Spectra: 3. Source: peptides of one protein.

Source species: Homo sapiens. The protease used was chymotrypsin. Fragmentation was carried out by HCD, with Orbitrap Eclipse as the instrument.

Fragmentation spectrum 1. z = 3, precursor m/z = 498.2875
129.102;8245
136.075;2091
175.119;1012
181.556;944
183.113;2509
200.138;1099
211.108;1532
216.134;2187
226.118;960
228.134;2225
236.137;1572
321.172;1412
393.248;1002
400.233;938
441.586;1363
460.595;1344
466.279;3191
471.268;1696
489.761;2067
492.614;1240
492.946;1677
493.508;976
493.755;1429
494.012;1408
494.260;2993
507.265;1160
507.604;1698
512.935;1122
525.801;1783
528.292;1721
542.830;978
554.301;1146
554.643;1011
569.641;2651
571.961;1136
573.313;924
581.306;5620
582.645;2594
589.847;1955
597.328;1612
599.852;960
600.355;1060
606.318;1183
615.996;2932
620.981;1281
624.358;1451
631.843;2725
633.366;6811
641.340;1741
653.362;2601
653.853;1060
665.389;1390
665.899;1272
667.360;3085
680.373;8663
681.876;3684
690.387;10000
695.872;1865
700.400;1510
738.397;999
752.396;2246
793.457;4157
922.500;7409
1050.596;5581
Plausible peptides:
1. LNSKKEIVDRKY (confidence 99%)
What each peak is:
136.075	Y immonium
200.138	a2
211.108	b2-NH3
216.134	internal SK
228.134	b2
400.233	internal DRK
460.595	y11 3+
466.279	y3
492.614	p-NH3 3+
492.946	p-NH3 3+ isotope
525.801	y8 2+
581.306	y4
589.847	y9 2+
624.358	y10-H2O 2+
633.366	y10 2+
680.373	y5
681.876	y11-NH3 2+
690.387	y11 2+
700.400	b6
793.457	y6
922.500	y7
1050.596	y8

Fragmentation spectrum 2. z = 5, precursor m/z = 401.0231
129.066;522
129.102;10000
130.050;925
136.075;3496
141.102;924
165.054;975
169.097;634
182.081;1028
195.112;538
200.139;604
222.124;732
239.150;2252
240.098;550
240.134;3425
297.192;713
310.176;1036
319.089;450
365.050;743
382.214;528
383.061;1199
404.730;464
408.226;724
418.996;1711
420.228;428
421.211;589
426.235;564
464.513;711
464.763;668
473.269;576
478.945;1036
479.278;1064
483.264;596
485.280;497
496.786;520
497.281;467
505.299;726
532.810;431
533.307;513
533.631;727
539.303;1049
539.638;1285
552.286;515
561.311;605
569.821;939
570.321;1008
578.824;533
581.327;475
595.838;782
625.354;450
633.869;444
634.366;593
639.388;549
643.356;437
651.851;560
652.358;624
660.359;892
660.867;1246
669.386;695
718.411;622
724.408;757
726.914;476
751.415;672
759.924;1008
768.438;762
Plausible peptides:
1. (+42.01)-SQKPAKEGPRLSKNQKY (confidence 99%)
What each peak is:
130.050	b1
136.075	Y immonium
182.081	y1
240.098	b2-H2O
297.192	internal KPA
310.176	y2
420.228	y3-H2O
421.211	y3-NH3
426.235	internal PAKE
483.264	b4
539.303	y14 3+
539.638	y14 3+ isotope
552.286	y4
561.311	b10 2+
595.838	y10 2+
651.851	y11-NH3 2+
652.358	b12-H2O 2+
660.359	y11 2+
724.408	y12 2+
751.415	y13-NH3 2+
759.924	y13 2+

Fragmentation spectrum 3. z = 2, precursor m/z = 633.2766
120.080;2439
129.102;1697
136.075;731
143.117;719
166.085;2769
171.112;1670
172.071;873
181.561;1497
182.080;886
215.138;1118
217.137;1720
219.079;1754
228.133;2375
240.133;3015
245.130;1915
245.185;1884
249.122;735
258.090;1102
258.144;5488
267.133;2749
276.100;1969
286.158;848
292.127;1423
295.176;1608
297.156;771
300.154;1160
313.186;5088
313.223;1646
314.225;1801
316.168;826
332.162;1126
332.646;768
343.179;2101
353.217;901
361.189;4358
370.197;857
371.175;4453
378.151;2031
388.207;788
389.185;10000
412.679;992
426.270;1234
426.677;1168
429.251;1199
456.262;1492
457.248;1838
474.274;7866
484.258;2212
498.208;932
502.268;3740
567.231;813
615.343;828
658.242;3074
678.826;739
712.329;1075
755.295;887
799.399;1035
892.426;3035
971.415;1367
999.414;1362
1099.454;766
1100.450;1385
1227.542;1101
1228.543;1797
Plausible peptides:
1. SIHC(+57.02)C(+57.02)PPFTF (confidence 99%)
What each peak is:
120.080	F immonium
166.085	y1
249.122	y2-H2O
267.133	y2
378.151	b6 2+
426.677	b7 2+
498.208	b4
658.242	b5
755.295	b6
971.415	a8
999.414	b8
Looks chimeric with: LGELQKKEEEMRQMF/3 at m/z 632.65, with b2 171.112, b3 300.154, y5 712.329, y8 1099.454, y9 1227.542

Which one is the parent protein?
Myelin-associated oligodendrocyte basic protein (MOBP, Q13875).

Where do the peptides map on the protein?
SQKPAKEGPRLSKNQKY (2-18), SIHCCPPFTF (23-32), LNSKKEIVDRKY (33-44).

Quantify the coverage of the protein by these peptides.
Residue count: 39 covered of 183 total (21%).